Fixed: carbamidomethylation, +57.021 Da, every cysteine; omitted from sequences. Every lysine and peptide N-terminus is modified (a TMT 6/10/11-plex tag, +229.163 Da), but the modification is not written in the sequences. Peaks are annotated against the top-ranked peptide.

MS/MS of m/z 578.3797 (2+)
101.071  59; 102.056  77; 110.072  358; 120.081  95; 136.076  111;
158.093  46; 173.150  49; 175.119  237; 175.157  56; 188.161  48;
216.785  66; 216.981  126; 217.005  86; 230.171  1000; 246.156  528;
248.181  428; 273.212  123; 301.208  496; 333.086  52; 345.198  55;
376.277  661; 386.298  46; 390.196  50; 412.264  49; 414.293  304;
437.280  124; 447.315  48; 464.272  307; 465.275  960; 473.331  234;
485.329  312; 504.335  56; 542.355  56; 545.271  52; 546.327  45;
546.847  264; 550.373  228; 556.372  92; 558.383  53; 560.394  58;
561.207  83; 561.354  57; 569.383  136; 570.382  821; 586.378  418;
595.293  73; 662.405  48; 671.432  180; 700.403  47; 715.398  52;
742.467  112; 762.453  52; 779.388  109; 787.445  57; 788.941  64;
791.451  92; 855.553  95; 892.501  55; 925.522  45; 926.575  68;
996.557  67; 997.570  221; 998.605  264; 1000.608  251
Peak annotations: 230.17 = intact tag, 273.21 = a1, 301.21 = b1, 376.28 = y1, 386.30 = a2, 414.29 = b2, 473.33 = y2, 485.33 = b3, 558.38 = a4, 570.38 = y3, 586.38 = b4, 671.43 = y4, 742.47 = y5, 855.55 = y6
ID: ALATPPK, probability 0.99
PTMs: only the fixed ones; Theoretical neutral mass: 1154.7429 Da; Share of listed intensity explained: 42%; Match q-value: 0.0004; Protein match: PDZ and LIM domain protein 2 (Pdlim2, Q6AYD6); Protein's organism: Rattus norvegicus; Observed mass: 1154.745 Da

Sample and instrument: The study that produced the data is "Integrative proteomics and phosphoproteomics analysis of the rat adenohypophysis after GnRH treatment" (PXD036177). Organism of origin: Rattus norvegicus. Experimental condition: material: adenohypophysis; multiplexed conditions: negative control and GnRH (gonadorelin) treated. The digestion used trypsin. Fragment spectra were generated by HCD and measured on Q Exactive HF.